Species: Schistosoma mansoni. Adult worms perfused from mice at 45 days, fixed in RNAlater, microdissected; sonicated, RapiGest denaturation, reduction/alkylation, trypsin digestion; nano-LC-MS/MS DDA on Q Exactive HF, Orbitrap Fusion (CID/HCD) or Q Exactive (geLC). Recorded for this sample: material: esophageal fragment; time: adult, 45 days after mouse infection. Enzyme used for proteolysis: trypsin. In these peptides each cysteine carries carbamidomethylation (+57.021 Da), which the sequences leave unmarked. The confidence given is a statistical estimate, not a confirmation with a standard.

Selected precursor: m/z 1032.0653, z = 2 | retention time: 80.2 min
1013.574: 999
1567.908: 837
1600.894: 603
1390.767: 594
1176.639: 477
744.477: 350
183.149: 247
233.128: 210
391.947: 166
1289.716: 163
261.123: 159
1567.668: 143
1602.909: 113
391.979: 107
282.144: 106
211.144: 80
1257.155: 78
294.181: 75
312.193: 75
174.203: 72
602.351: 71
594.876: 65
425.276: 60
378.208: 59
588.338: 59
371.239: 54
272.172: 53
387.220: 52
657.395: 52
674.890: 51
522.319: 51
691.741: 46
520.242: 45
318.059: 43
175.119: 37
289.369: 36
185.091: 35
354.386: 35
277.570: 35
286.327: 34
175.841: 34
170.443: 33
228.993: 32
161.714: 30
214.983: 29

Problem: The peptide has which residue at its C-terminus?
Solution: Arginine, symbol R.

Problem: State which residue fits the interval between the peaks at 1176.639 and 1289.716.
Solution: gap=113.077; residue=leucine or isoleucine (L/I); residue mass=113.084

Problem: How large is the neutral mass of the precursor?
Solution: Neutral mass = 2 × (m/z − 1.00728) = 2062.116 Da.

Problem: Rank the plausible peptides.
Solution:
1. TTPYPITLYPGDLLFVPR	99%

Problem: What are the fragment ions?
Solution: 175.12 -> y1; 183.15 -> int. PI-CO; 185.09 -> b2-H2O; 211.14 -> int. PI; 233.13 -> int. PY-CO; 261.12 -> int. PY; 272.17 -> y2; 282.14 -> b3-H2O; 294.18 -> int. PIT-H2O; 312.19 -> int. PIT; 371.24 -> y3; 425.28 -> int. PITL; 588.34 -> int. PITLY; 744.48 -> y6; 1013.57 -> y9; 1176.64 -> y10; 1289.72 -> y11; 1390.77 -> y12; 1600.89 -> y14

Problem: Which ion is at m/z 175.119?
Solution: Peak m/z 175.119 -> y1: the last residue (R), charge 1+.

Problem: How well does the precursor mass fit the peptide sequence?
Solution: Calculated m/z 1032.0642 implies an error of +1.0 ppm.